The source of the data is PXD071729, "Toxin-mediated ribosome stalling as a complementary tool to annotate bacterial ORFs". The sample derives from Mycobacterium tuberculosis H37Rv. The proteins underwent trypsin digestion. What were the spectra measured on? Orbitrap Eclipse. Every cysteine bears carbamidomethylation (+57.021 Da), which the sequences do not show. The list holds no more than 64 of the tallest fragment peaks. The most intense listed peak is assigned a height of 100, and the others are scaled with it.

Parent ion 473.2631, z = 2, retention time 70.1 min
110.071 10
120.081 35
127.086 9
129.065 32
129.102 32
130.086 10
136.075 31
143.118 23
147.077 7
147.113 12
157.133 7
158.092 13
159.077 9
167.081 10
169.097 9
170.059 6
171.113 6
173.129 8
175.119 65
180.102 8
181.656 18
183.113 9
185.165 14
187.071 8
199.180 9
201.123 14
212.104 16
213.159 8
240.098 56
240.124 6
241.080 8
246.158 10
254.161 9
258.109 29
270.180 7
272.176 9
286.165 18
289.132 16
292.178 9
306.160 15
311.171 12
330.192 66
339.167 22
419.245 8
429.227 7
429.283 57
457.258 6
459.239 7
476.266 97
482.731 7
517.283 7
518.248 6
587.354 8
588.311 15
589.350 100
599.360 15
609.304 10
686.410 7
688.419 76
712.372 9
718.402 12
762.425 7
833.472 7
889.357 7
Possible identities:
- EQVLGLMR (confidence 0.99)
Formula: C40H72N12O12S
Calculated mass: 944.5113 Da
Share of listed intensity explained: 47%
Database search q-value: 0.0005
Organism: Mycobacterium tuberculosis
Precursor neutral mass: 944.512 Da
Stretches of unproven order: E1-Q2
Fragment annotation: 175.119 (y1+), 306.160 (y2+), 419.245 (y3+), 476.266 (y4+), 589.350 (y5+), 688.419 (y6+), 258.109 (b2+), 158.092 (y1-NH3+), 289.132 (y2-NH3+), 459.239 (y4-NH3+), 240.098 (b2-H2O+), 241.080 (b2-NH3+), 339.167 (b3-H2O+), 143.118 (internal-LG-CO), 171.113 (internal-LG), 185.165 (internal-VL-CO), 213.159 (internal-VL), 270.180 (internal-VLG)